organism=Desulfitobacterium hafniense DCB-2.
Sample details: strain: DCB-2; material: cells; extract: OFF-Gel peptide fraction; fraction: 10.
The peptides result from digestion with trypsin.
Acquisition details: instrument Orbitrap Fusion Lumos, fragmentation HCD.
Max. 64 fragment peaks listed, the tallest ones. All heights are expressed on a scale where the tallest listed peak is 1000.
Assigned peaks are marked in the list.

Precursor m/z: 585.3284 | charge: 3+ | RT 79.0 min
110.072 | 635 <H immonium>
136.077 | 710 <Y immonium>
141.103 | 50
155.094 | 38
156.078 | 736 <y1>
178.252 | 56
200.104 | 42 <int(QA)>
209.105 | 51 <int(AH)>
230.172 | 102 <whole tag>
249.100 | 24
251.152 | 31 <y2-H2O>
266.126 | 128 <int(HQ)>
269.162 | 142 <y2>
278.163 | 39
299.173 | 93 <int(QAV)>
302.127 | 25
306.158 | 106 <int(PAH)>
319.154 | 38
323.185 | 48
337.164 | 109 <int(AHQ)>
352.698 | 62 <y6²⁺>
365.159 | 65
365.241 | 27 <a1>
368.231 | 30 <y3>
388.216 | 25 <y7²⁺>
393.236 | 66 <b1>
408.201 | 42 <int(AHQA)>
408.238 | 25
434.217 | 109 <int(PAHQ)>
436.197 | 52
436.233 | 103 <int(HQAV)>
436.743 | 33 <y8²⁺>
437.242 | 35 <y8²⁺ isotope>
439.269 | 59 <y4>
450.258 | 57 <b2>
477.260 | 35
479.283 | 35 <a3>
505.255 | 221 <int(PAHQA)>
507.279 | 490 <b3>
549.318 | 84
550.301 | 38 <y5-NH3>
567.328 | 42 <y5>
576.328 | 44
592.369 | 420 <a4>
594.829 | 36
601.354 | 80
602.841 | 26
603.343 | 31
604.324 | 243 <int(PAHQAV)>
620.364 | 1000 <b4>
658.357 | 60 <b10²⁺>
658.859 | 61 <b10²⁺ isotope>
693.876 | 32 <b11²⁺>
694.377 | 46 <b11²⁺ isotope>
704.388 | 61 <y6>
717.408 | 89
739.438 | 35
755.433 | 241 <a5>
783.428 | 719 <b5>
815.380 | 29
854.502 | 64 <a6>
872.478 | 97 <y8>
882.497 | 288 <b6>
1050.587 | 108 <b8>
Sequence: [TMT6plex]-YGGIYVPAHQAVIH, probability 99%
Precursor error: +6.8 ppm | Intensity explained: 89% | Source protein: Aconitate hydratase domain protein (Dhaf_1133, B8FZW9) | Taxon: Desulfitobacterium hafniense | Cleavage: one end was not made by the enzyme